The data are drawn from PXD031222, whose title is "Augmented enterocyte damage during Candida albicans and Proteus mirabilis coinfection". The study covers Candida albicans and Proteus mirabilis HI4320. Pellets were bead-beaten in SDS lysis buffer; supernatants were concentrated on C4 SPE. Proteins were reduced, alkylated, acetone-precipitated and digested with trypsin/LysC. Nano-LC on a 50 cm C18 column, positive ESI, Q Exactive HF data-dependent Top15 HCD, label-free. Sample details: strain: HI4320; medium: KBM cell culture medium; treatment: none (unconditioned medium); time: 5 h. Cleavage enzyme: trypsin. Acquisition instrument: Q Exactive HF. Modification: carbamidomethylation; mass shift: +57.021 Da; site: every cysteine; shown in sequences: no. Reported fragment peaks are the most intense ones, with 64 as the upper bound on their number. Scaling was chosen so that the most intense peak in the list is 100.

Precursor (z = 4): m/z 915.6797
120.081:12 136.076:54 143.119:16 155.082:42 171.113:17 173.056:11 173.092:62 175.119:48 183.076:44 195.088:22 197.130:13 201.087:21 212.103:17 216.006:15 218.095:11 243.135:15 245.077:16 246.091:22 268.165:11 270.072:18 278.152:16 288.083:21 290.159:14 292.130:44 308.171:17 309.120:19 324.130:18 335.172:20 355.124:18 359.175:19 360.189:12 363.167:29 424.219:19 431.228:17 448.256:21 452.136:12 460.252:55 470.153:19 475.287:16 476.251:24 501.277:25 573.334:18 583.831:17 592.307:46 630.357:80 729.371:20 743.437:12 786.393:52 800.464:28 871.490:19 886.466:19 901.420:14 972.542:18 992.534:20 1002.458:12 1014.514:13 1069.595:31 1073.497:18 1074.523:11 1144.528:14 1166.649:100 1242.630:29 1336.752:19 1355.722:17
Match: EAGDDEAM(ox)FFDHDYITALEHGLPPTAGLGIGIDR
Probability: 90%
Close rivals: none in contention
PTMs: oxidation on M8; Protein: Lysine--tRNA ligase (lysS, B4F0M6); Organism: Proteus mirabilis; Neutral mass: 3658.690 Da; Residues whose order the peaks leave open: E1-A2, G3-H20, G21-L22, G31-D33
Assignments: 1166.649 y12; 630.357 y6; 173.092 a2; 460.252 y4; 136.076 Y immonium; 175.119 y1; 183.076 b2-H2O; 1069.595 y11; 800.464 y8; 195.088 internal-HG; 288.083 internal-GDD; 201.087 b2; 992.534 y20-NH3^2; 871.490 y9; 1336.752 y14; 470.153 b5-H2O; 424.219 internal-PPTAG; 573.334 y5; 972.542 y10; 355.124 b4-H2O; 324.130 internal-EHG; 583.831 y12^2; 171.113 internal-GL; 308.171 internal-HGL; 245.077 internal-DE; 143.119 internal-GL-CO; 243.135 internal-LE; 120.081 F immonium; 743.437 y7; 173.056 internal-GD; 268.165 internal-GLP